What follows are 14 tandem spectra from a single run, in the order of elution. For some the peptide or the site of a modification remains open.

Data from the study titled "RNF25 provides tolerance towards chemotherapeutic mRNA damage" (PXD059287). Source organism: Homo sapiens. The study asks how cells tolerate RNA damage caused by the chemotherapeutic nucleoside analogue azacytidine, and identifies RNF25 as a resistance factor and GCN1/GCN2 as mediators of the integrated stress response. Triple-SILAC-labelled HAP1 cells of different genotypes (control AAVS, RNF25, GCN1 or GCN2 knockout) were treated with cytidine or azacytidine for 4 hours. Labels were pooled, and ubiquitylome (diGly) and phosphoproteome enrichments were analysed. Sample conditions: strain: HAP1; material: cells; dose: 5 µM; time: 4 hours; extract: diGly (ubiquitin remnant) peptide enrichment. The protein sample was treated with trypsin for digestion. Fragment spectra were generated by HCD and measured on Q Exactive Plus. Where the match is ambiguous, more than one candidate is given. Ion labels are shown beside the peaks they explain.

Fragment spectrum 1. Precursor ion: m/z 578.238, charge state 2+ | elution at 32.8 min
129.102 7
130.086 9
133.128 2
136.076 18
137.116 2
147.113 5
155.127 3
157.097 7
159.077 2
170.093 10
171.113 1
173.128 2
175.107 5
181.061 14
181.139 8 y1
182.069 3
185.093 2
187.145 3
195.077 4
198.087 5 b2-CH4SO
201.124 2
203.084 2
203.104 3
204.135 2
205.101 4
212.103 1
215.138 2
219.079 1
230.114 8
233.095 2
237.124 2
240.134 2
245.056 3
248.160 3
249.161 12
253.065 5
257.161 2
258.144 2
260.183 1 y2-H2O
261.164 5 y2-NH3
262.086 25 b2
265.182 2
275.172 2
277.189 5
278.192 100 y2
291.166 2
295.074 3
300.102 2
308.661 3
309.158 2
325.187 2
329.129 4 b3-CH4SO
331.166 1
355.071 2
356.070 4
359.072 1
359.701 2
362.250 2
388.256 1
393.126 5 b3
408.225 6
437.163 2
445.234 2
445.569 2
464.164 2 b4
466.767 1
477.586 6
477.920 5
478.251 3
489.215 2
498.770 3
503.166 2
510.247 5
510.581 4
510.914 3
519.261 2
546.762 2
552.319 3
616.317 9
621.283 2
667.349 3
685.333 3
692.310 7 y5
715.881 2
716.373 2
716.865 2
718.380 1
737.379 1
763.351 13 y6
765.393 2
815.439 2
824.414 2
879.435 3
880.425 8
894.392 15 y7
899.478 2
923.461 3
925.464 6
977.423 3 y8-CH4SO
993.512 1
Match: NM[+15.9949]MAAC[+125.0477]DPR[+6.0201] (0.80) / something else (0.20)
Precursor neutral mass: 1154.461 Da

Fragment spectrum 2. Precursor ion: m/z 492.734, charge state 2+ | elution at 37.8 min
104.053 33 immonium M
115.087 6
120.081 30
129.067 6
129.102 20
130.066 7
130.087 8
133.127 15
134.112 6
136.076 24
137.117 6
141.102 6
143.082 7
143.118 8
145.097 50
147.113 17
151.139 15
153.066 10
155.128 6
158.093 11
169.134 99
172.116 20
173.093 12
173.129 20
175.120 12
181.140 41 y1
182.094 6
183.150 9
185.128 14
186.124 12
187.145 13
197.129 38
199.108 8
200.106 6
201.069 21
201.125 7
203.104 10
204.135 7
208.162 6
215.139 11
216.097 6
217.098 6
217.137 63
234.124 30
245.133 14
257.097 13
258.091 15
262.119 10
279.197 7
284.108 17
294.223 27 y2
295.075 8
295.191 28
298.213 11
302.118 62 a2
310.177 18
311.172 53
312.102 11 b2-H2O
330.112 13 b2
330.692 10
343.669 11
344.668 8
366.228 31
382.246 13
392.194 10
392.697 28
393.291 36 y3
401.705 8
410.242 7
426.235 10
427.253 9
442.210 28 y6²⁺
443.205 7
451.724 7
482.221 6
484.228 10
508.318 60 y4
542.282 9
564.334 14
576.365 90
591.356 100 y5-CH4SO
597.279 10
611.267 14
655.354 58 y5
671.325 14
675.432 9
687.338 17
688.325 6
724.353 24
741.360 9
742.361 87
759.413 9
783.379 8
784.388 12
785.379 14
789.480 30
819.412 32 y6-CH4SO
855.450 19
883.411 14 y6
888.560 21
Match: TC[+125.0477]M[+15.9949]DVLR[+6.0201] (0.90)
From protein: Kinesin-like protein KIF23 (KIF23, Q02241); Species: Homo sapiens; Precursor neutral mass: 983.453 Da

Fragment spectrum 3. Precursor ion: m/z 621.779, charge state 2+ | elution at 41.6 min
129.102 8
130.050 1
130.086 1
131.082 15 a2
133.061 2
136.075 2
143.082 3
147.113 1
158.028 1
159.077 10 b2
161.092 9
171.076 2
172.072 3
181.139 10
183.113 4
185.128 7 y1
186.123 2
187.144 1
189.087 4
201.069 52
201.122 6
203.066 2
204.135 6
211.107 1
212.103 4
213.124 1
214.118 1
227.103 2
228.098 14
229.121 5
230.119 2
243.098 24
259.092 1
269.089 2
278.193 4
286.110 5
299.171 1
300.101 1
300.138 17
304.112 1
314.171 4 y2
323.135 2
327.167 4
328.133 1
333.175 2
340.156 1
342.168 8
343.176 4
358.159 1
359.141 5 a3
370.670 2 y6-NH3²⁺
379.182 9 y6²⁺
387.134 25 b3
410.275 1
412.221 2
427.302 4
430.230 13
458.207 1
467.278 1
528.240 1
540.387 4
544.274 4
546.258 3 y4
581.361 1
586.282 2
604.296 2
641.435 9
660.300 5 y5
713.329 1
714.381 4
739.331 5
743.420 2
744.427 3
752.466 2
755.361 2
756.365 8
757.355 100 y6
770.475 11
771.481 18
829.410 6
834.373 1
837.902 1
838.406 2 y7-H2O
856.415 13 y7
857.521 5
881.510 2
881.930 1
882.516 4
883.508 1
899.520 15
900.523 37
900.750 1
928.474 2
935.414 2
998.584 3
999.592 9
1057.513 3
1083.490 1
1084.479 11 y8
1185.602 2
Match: SAC[+125.0477]VPNMTER[+10.0083] (0.90)
Precursor neutral mass: 1241.543 Da

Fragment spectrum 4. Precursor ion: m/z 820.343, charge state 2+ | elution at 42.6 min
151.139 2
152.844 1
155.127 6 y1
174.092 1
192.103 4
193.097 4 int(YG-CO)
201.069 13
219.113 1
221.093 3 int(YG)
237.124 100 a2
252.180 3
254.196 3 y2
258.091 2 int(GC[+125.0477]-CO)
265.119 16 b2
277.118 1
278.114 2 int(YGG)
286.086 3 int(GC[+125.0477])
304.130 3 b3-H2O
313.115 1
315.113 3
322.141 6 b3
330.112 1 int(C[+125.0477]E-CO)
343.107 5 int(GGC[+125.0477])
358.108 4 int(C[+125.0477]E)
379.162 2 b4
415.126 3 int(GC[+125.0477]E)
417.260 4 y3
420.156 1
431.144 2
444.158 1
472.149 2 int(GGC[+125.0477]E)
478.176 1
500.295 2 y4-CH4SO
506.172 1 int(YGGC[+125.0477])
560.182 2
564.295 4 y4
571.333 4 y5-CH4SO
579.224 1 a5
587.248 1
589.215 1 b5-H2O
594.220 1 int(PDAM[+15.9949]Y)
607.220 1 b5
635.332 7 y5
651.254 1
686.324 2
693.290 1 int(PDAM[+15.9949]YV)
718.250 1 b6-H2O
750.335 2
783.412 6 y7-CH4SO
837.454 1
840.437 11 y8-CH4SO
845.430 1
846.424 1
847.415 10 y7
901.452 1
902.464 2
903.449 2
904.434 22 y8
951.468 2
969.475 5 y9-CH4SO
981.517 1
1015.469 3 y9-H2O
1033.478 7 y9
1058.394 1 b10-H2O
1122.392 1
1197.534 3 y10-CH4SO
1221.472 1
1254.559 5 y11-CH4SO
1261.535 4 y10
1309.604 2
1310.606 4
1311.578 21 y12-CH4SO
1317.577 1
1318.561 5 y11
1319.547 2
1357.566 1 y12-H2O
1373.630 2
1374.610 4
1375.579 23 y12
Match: TYGGC[+125.0477]EGPDAM[+15.9949]YVK[+8.0142] (0.90)
From protein: Elongin-C (ELOC, Q15369); Species: Homo sapiens; Precursor neutral mass: 1638.671 Da

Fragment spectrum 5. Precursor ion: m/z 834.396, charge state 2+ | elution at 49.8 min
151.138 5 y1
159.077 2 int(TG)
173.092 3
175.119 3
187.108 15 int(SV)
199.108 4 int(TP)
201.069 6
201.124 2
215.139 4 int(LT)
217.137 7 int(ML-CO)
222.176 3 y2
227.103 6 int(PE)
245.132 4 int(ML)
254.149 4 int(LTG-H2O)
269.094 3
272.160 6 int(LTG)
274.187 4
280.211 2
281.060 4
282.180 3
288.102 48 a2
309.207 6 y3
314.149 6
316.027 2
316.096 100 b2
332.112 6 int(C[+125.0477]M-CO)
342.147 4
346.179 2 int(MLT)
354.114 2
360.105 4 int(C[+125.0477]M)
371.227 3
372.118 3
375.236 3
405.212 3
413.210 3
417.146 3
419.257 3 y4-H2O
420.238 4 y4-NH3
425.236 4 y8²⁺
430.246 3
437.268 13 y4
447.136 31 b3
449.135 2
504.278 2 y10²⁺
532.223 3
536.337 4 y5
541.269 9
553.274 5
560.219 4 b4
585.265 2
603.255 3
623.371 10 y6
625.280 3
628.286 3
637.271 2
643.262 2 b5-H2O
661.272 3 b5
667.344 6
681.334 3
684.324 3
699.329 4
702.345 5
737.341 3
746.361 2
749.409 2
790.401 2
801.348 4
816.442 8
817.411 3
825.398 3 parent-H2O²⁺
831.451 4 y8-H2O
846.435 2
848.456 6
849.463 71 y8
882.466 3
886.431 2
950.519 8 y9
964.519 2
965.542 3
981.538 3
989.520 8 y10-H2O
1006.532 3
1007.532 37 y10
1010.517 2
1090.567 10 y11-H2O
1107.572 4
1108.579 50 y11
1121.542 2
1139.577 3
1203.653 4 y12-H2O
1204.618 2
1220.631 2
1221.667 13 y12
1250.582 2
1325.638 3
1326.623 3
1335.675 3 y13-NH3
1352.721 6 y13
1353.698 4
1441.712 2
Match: SC[+125.0477]MLTGTPESVQSAK[+4.0251] (0.90)
From protein: Far upstream element-binding protein 1 (FUBP1, Q96AE4); Species: Homo sapiens; Precursor neutral mass: 1666.777 Da

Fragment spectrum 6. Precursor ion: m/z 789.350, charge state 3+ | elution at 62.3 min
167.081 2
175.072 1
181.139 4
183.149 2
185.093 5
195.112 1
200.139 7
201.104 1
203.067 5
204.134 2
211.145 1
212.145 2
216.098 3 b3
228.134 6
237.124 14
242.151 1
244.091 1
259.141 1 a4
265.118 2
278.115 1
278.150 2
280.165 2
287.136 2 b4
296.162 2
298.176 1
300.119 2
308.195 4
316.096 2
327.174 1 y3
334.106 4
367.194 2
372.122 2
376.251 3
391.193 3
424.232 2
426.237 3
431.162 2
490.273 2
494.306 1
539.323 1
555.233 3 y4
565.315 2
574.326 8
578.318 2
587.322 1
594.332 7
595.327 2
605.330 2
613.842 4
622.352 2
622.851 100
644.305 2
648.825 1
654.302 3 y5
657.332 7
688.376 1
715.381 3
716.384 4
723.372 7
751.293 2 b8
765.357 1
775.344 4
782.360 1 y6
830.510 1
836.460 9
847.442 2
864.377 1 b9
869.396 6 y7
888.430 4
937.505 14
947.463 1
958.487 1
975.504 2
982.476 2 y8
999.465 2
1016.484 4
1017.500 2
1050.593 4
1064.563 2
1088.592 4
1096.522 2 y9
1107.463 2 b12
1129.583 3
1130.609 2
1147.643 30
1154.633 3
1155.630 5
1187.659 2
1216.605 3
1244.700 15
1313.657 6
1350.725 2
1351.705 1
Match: TGGAYGEDLGADYNLSQVC[+125.0477]DGK[+8.0142] (0.90)
From protein: Fatty acid synthase (FASN, P49327); Species: Homo sapiens; Precursor neutral mass: 2365.028 Da

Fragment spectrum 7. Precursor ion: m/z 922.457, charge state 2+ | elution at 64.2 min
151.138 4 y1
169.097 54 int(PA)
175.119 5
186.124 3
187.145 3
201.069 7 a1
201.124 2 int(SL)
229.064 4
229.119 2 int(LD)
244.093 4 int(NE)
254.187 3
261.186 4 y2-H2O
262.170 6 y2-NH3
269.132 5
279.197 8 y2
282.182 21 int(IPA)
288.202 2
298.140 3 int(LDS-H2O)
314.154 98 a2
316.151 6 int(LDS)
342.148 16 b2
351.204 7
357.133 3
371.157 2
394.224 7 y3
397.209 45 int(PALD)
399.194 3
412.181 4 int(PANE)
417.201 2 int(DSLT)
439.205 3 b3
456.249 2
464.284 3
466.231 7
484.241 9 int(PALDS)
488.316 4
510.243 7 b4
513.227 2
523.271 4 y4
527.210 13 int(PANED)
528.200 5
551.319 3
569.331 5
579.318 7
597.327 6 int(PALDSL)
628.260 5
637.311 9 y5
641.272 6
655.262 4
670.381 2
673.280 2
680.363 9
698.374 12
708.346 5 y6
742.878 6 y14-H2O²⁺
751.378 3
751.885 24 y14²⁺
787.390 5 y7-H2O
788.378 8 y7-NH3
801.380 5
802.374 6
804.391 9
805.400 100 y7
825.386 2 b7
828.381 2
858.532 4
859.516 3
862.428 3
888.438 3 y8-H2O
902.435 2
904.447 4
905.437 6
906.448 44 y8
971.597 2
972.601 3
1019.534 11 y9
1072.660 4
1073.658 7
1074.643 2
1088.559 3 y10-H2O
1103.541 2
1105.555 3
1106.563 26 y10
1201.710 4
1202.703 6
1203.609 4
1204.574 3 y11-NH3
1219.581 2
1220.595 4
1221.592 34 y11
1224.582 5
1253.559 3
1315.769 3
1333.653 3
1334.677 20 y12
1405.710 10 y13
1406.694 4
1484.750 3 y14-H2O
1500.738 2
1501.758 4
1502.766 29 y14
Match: C[+125.0477]IPALDSLTPANEDQK[+4.0251] (0.90)
From protein: 60 kDa heat shock protein, mitochondrial (HSPD1, P10809); Species: Homo sapiens; Precursor neutral mass: 1842.899 Da

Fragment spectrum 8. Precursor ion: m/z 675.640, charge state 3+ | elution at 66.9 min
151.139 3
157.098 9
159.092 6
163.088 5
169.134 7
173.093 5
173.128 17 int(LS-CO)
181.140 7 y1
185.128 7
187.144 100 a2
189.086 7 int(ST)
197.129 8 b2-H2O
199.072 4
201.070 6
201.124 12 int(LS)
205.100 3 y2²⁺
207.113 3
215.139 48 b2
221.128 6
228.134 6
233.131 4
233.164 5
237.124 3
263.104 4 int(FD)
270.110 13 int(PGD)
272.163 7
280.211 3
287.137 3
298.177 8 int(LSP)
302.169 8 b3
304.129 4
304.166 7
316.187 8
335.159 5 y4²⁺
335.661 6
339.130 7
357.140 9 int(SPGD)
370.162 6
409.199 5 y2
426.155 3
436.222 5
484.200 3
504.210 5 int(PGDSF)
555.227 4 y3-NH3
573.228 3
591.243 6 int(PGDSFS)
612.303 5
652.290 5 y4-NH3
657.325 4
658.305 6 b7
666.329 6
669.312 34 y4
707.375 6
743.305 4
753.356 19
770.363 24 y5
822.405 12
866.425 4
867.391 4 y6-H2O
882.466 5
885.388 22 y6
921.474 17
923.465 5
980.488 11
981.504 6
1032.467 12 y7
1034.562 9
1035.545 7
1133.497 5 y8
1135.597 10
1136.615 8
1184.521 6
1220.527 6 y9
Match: TLSPGDSFSTFDTPYC[+125.0477]R[+6.0201] (0.90)
From protein: Omega-amidase NIT2 (NIT2, Q9NQR4); Species: Homo sapiens; Precursor neutral mass: 2023.898 Da

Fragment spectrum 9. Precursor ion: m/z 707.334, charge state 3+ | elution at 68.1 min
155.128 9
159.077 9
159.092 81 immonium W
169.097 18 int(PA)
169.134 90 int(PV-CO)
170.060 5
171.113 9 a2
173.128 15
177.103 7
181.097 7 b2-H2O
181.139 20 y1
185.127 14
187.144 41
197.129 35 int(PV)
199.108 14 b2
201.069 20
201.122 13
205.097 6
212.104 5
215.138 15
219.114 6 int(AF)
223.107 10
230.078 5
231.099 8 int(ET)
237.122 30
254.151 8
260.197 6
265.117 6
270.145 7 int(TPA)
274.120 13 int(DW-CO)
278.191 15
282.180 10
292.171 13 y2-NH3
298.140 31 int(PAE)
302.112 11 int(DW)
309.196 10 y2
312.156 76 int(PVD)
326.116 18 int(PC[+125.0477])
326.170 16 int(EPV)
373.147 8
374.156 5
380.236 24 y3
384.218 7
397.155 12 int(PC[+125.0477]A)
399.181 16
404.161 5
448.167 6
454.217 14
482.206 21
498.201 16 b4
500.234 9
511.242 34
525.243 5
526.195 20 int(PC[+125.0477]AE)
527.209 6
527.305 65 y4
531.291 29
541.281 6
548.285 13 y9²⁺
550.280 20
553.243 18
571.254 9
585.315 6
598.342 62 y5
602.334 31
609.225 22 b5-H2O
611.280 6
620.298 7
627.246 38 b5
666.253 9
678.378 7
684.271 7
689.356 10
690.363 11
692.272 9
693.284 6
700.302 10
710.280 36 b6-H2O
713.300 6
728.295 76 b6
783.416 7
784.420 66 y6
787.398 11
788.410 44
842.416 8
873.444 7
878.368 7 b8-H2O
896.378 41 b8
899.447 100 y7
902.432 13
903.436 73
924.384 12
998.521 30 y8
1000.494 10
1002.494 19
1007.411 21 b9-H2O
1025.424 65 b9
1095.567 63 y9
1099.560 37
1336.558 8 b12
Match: TPC[+125.0477]AETPAEPVDWAFAQR[+6.0201] (0.90)
From protein: Kinesin-like protein KIF1A (KIF1A, Q12756); Species: Homo sapiens; Precursor neutral mass: 2118.980 Da

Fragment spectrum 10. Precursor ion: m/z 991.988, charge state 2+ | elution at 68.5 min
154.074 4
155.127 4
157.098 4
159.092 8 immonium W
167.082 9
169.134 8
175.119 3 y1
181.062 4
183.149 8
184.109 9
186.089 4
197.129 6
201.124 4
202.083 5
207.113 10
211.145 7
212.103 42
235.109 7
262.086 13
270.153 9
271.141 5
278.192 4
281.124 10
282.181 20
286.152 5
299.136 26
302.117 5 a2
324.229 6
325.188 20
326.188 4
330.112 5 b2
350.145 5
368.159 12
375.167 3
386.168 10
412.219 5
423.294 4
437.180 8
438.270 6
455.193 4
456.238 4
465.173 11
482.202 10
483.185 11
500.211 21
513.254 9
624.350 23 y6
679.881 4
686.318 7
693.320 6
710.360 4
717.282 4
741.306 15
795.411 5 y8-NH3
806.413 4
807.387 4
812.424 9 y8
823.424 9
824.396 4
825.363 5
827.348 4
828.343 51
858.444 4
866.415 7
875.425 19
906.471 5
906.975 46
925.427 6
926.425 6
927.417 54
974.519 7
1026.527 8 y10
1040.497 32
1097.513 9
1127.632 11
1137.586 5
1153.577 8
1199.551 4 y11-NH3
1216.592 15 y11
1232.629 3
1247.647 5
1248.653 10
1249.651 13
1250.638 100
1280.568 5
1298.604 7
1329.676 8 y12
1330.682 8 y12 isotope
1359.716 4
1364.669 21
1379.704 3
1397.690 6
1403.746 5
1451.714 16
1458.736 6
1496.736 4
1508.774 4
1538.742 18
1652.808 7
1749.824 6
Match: TC[+125.0477]PVQLW[+3.9949]VDSTPPPGTR (0.40) / something else (0.60)
Precursor neutral mass: 1981.961 Da

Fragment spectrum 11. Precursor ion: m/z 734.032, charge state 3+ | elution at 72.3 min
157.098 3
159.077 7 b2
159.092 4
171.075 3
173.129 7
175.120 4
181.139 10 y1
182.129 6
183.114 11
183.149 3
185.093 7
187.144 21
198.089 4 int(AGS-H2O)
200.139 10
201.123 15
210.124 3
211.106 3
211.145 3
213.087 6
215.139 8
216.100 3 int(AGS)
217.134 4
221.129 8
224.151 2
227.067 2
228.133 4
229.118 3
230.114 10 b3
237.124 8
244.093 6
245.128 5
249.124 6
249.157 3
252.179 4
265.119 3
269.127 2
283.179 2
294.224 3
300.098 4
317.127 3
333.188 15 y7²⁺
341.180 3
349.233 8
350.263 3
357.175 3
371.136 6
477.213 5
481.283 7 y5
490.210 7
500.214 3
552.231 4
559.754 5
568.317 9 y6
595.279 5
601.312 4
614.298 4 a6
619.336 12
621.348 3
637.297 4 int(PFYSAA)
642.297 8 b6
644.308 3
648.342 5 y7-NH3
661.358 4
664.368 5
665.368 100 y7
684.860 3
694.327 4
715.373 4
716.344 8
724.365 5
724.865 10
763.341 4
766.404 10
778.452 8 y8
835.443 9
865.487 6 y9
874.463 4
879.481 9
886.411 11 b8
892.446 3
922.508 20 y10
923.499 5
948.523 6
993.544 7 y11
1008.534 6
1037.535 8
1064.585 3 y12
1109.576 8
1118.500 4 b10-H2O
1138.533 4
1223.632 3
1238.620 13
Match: TGAAC[+125.0477]LPFYSAAGSIPSGVSGR[+6.0201] (0.90)
From protein: G-rich sequence factor 1 (GRSF1, Q12849); Species: Homo sapiens; Precursor neutral mass: 2199.074 Da

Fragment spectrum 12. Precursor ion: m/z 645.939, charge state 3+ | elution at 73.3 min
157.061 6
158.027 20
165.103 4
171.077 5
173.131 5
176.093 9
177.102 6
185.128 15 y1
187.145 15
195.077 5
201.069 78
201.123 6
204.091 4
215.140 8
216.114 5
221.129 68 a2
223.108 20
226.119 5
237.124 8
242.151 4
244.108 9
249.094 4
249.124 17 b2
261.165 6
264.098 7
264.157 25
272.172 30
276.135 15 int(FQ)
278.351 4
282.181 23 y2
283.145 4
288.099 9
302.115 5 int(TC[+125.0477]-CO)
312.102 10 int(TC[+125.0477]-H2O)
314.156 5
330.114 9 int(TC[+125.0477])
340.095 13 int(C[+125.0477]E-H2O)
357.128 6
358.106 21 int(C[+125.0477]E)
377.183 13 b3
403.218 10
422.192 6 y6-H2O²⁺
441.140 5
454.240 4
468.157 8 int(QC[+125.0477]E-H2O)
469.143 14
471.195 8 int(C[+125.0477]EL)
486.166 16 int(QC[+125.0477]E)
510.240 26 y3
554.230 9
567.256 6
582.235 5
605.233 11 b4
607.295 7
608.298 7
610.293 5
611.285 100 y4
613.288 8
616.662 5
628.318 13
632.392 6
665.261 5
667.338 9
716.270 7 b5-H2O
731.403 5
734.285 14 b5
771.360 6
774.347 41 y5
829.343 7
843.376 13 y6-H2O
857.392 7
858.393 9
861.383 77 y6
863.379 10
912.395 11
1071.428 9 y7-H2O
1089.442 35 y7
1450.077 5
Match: TFQC[+125.0477]ELC[+125.0477]SYTC[+125.0477]PR[+10.0083] (0.90)
From protein: Transcriptional repressor CTCF (CTCF, P49711); Species: Homo sapiens; Precursor neutral mass: 1934.795 Da

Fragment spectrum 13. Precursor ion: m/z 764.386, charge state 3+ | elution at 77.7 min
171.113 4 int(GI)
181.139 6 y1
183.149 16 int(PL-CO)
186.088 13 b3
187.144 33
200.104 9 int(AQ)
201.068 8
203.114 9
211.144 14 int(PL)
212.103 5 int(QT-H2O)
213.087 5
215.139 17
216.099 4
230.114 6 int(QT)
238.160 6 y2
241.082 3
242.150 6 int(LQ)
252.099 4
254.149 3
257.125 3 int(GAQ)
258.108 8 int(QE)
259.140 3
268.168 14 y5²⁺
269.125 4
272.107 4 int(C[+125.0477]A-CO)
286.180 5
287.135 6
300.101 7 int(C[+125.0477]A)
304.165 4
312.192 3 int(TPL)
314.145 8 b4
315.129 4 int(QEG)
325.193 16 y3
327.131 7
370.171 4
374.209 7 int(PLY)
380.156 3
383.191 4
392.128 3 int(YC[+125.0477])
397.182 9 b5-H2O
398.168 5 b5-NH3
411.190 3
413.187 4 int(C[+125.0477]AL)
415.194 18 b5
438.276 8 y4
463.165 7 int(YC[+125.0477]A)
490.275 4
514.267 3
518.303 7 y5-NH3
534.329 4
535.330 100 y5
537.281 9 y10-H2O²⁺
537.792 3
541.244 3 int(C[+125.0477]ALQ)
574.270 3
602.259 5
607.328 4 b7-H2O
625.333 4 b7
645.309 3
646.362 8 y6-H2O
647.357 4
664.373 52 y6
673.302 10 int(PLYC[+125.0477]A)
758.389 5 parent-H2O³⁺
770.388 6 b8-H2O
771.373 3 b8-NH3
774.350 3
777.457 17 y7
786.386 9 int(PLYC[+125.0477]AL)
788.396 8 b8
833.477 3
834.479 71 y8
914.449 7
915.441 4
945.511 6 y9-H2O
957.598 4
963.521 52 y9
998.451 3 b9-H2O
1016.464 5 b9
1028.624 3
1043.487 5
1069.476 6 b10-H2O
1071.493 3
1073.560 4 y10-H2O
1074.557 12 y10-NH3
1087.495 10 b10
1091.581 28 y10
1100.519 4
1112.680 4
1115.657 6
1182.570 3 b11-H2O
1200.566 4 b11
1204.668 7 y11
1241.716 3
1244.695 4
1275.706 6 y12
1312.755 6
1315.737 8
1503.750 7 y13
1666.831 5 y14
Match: GGAQTPLYC[+125.0477]ALQEGIEPLSGR[+6.0201] (0.90)
From protein: Dehydrogenase/reductase SDR family member 13 (DHRS13, Q6UX07); Species: Homo sapiens; Precursor neutral mass: 2290.136 Da

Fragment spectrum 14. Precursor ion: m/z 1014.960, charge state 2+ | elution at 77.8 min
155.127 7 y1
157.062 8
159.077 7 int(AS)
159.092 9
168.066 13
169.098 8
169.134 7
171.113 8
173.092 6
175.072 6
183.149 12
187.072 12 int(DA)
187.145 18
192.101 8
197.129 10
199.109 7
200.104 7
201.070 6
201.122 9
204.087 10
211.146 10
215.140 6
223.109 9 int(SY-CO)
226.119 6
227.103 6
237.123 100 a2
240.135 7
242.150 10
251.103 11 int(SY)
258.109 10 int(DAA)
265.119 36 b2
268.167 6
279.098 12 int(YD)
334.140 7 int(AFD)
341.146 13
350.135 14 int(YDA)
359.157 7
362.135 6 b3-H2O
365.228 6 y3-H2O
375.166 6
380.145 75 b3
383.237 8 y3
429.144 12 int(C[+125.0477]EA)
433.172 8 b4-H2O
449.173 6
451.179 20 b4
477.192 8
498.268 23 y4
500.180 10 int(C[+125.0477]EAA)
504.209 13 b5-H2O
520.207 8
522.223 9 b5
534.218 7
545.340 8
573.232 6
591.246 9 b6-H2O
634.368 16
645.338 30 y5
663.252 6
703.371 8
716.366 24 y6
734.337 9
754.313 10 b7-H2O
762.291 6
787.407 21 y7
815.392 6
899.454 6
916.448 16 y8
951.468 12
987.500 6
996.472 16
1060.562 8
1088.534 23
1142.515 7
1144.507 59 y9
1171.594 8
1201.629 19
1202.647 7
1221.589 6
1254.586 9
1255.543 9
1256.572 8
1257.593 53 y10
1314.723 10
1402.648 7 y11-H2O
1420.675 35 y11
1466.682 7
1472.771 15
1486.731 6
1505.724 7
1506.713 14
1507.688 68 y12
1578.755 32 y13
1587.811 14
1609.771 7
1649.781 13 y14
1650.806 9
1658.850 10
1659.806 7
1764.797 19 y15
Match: TYDAASYIC[+125.0477]EAAFDEVK[+8.0142] (0.90)
From protein: Lamina-associated polypeptide 2, isoform alpha (TMPO, P42166); Species: Homo sapiens; Precursor neutral mass: 2027.905 Da